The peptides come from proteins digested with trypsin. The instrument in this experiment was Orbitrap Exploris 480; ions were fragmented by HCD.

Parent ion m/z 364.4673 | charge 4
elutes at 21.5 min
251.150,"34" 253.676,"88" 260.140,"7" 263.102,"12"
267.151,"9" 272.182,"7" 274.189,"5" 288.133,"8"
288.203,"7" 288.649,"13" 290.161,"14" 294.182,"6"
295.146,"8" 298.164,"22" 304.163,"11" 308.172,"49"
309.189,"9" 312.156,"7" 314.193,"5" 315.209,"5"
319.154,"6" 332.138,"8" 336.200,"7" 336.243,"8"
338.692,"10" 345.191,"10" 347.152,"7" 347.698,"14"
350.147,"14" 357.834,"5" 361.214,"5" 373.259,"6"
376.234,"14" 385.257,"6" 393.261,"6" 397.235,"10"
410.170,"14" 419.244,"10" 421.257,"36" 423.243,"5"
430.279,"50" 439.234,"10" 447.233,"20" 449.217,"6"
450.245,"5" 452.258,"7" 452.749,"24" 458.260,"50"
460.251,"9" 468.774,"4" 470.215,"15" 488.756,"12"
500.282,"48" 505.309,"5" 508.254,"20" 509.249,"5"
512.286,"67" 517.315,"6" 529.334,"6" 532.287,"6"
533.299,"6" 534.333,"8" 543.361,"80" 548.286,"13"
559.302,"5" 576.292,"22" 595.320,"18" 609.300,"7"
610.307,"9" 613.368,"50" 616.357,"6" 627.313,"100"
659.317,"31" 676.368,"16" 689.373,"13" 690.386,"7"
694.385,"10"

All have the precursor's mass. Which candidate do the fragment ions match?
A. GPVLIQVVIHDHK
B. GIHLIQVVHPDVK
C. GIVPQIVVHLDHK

Answer: B

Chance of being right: 0.99
Matched peaks:
ion	m/z
b3-18	290.161
y5(2+)	298.164
b3	308.172
int. PDV	312.156
y6-18(2+)	338.692
y6(2+)	347.698
int. HPD	350.147
y3	361.214
a4	393.261
y7(2+)	397.235
b4	421.257
int. VHPD	449.217
y8-18(2+)	452.258
y8-17(2+)	452.749
y4	458.260
b5	534.333
y5	595.320
y6-18	676.368
y6	694.385